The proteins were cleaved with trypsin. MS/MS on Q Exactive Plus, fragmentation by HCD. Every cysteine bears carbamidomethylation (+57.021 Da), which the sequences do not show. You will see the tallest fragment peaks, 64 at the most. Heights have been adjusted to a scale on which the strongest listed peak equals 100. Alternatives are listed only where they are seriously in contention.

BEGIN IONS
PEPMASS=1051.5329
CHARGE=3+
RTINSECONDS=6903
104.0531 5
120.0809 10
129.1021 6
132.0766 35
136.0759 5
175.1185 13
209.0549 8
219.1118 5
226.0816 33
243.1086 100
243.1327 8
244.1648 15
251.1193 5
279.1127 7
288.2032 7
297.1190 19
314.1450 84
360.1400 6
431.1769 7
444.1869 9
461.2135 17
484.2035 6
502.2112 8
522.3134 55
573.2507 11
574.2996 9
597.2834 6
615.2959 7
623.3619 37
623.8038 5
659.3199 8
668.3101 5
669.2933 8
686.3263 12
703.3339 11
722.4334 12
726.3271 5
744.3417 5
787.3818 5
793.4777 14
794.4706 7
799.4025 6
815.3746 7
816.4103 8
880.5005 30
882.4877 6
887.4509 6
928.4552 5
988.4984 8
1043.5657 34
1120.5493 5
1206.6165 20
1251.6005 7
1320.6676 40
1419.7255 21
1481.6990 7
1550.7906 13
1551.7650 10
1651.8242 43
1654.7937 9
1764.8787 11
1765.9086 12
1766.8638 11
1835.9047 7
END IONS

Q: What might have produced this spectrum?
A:
1. NQAFLELATEEAAITMVNYYSAVTPHLR (99%)

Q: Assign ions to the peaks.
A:
  175.1185 y1
  288.2032 y2
  522.3134 y4
  623.3619 y5
  722.4334 y6
  793.4777 y7
  880.5005 y8
  1043.5657 y9
  1206.6165 y10
  1320.6676 y11
  1419.7255 y12
  1550.7906 y13
  1651.8242 y14
  1764.8787 y15
  243.1086 b2
  314.1450 b3
  461.2135 b4
  574.2996 b5
  703.3339 b6
  816.4103 b7
  887.4509 b8
  988.4984 b9
  226.0816 b2-NH3
  297.1190 b3-NH3
  444.1869 b4-NH3
  686.3263 b6-NH3
  799.4025 b7-NH3
  219.1118 internal AF
  243.1327 internal LE
  360.1400 internal TEE
  431.1769 internal ATEE
  104.0531 M immonium
  120.0809 F immonium
  136.0759 Y immonium

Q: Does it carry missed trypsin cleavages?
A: Missed sites: 0.

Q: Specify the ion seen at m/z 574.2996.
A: That's b5 at m/z 574.2996, in other words the first 5 residues (NQAFL), charge 1+.

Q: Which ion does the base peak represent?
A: That's b2 at m/z 243.1086, in other words the first 2 residues (NQ), charge 1+.

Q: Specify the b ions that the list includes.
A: b2, b3, b4, b5, b6, b7, b8 and b9.